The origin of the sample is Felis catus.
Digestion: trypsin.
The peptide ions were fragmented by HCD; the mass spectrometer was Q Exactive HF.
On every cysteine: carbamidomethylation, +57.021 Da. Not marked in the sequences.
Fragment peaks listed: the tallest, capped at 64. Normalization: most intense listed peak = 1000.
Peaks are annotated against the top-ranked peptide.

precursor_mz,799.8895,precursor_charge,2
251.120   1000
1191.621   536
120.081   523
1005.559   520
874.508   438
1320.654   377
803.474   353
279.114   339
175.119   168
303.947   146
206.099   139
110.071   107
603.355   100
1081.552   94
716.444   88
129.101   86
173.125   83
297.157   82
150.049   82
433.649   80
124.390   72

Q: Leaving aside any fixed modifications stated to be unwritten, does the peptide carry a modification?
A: The answer is no.

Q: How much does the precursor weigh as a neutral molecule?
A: First m/z − 1.00728, then × 2: 1597.764 Da.

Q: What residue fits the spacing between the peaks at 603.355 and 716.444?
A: The separation is 113.089, consistent with leucine or isoleucine (L/I) at residue mass 113.084.

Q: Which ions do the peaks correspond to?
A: a2 at 251.120, y11 at 1191.621, imm(F) at 120.081, y9 at 1005.559, y8 at 874.508, y12 at 1320.654, y7 at 803.474, b2 at 279.114, y1 at 175.119, y5 at 603.355, y6 at 716.444

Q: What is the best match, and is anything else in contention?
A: MFEGEMASLMAILR 0.99

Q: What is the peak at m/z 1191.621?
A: At m/z 1191.621 the ion is y11, which denotes the last 11 residues (GEMASLMAILR), charge 1+.